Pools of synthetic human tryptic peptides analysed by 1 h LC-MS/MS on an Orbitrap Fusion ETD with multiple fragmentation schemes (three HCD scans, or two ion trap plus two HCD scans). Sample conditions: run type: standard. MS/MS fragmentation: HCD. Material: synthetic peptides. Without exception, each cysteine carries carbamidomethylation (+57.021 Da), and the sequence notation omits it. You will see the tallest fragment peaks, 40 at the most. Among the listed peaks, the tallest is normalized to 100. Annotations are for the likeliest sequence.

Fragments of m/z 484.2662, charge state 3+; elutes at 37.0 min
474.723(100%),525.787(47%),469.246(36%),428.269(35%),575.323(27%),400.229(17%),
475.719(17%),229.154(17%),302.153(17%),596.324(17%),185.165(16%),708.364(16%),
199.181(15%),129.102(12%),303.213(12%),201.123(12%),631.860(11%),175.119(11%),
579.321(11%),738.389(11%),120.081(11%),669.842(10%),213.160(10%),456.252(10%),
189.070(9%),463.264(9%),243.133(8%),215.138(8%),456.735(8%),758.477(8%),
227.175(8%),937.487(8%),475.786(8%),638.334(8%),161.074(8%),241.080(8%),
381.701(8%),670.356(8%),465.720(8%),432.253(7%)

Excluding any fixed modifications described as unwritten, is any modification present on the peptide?
No.

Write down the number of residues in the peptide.
It has 14 residues.

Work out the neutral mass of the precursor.
1449.777 Da = 3 × (m/z − 1.00728).

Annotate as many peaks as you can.
y1 +R: 175.119
y4 +PAG: 400.229
y6 +TH: 638.334
y9 +GLE: 937.487
y9^2: 469.246
y10^2 +I: 525.787
y11^2 +V: 575.323
y12^2 +I: 631.860
b2 +GM: 189.070
b3 +I: 302.153
a2: 161.074

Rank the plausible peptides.
GMIVIGLETHPAGR [very strong]

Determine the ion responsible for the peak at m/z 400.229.
m/z 400.229 is due to y4, that is, the last 4 residues (PAGR), charge 1+.

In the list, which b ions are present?
b2 and b3.

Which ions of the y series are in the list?
y1, y4, y6, y9, y10, y11 and y12.